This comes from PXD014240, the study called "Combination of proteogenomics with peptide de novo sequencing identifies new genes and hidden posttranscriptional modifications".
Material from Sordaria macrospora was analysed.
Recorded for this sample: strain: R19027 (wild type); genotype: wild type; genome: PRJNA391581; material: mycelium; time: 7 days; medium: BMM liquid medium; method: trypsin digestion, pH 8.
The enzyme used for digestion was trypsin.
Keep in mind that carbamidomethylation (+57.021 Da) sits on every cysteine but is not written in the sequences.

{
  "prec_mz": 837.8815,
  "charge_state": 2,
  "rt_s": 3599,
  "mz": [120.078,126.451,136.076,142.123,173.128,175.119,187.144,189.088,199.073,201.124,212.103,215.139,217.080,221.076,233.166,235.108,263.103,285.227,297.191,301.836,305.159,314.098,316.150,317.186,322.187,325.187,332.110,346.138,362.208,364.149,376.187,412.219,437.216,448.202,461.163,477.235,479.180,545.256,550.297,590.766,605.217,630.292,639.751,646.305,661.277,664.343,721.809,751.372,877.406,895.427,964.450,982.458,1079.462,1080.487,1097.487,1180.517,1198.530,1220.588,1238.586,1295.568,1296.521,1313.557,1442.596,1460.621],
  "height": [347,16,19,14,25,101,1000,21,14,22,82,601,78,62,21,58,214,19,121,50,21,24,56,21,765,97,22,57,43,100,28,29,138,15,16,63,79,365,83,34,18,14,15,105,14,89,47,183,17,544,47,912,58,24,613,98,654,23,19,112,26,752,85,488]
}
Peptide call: TLFDTDSGSSNLDFR (prob. 99%)
Chemical formula: C71H107N19O28; Monoisotopic mass: 1673.7533 Da; Mass error: -2.9 ppm; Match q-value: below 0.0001; Taxon: Sordaria macrospora; Observed mass: 1673.748 Da
Fragment annotation:
- 120.078: Imm-F
- 175.119: y1
- 187.144: a2
- 189.088: int. DT-CO
- 199.073: int. DT-H2O
- 215.139: b2
- 217.080: int. DT
- 235.108: int. FD-CO
- 263.103: int. FD
- 305.159: y2-NH3
- 314.098: int. DTD-H2O
- 322.187: y2
- 332.110: int. DTD
- 346.138: int. GSSN
- 362.208: b3
- 364.149: int. FDT
- 376.187: int. LFD
- 437.216: y3
- 477.235: b4
- 479.180: int. FDTD
- 550.297: y4
- 590.766: y11-H2O++
- 664.343: y5
- 721.809: y13-H2O++
- 751.372: y6
- 895.427: y8
- 964.450: y9-H2O
- 982.458: y9
- 1097.487: y10
- 1180.517: y11-H2O
- 1198.530: y11
- 1313.557: y12
- 1460.621: y13